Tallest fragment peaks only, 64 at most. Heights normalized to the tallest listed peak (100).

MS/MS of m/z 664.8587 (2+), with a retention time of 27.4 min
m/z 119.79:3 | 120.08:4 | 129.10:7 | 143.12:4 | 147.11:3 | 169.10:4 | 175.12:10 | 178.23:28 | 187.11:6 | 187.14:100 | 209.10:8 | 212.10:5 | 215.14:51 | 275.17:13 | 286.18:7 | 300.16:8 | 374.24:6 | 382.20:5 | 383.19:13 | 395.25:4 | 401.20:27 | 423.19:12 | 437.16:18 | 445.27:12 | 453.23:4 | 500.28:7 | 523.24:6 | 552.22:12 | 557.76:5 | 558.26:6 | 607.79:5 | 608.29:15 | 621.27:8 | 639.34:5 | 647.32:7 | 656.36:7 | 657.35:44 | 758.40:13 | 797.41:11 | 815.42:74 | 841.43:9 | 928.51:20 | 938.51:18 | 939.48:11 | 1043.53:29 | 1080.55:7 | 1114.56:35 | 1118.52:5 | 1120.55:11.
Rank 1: TLADIGTPDAVGAK (confidence 0.99)
Precursor mass error: +3.4 ppm; Explained intensity: 65%; Backbone bonds with an ion: 10 of 13; Protein: Uncharacterized protein (I4F81_011314, A0ACC3CF73); Residues: 144-157; Neutral mass: 1327.703 Da; Stretches of unproven order: T1-L2, P8-D9, G12-A13
Peak labels: 147.11: y1, 275.17: y3, 374.24: y4, 445.27: y5, 657.35: y7, 758.40: y8, 815.42: y9, 928.51: y10, 1043.53: y11, 1114.56: y12, 215.14: b2, 286.18: b3, 401.20: b4, 129.10: y1-H2O, 639.34: y7-H2O, 797.41: y9-H2O, 383.19: b4-H2O, 187.14: a2, 300.16: LAD internal

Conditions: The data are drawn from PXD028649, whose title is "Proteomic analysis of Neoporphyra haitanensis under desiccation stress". Sample origin: Pyropia haitanensis. Recorded for this sample: material: thalli; treatment: desiccation to 5% relative water content. Digested with trypsin. Fragmentation: HCD; instrument: Orbitrap Fusion Lumos.